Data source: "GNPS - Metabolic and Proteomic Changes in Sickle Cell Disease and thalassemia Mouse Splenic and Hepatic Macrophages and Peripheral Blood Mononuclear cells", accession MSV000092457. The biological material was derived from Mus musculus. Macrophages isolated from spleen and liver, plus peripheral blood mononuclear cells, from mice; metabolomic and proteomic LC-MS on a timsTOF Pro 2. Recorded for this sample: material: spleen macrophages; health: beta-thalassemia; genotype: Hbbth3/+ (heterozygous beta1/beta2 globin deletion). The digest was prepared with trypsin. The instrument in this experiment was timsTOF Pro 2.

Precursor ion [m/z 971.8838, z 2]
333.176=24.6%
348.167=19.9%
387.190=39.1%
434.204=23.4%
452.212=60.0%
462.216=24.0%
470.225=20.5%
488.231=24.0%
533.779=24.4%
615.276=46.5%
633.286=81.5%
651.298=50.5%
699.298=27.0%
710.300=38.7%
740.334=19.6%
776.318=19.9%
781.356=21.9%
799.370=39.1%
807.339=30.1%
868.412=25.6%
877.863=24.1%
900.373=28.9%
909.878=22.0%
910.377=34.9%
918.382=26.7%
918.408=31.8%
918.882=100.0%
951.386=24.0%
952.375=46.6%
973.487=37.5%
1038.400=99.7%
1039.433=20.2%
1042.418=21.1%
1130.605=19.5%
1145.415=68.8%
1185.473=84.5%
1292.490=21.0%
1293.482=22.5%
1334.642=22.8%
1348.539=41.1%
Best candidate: EGVTTYFSGDC(+57.02)TM(+31.99)EDAK (35%); or other (65%)
Observed mass: 1941.753 Da
Peak identities: y3 (333.18) | b4 (387.19) | y4 (462.22) | b5-H2O (470.23) | b5 (488.23) | b6-H2O (633.29) | b6 (651.30) | b10-H2O (1039.43) | y10 (1145.42) | y11 (1292.49)